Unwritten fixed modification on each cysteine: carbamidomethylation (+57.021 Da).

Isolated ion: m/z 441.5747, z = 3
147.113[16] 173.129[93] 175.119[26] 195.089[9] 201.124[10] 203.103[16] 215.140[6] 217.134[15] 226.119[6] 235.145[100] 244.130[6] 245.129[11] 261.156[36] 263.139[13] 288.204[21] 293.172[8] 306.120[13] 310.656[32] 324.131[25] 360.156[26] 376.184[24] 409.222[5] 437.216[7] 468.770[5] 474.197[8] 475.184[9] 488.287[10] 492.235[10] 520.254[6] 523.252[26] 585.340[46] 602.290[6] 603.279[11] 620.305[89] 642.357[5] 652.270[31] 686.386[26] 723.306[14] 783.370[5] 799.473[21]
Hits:
1. SLEGHLTPAEIR	very strong, 99%
Chemical formula: C57H95N17O19
Error: +2.5 ppm
Cleavages seen: 8 of 11
Observed mass: 1321.702 Da
Residues whose order the peaks leave open: S1-L2, E3-G4, A9-E10
Peaks accounted for:
a2 173.13
y5 585.34
y1 175.12
y6 686.39
EGH internal 324.13
y2 288.20
y7 799.47
EGH-H2O internal 306.12
b2 201.12
y4 488.29
y5++ 293.17
LEGH internal 437.22
GHLT internal 409.22
y8++ 468.77

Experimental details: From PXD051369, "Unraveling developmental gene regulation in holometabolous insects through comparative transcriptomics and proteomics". The biological material was derived from Bombyx mori. Sample conditions: material: whole animal; time: pupa, day 3 post-pupation; stage: pupa. Digestion: trypsin. MS/MS on Orbitrap Exploris 480, fragmentation by HCD.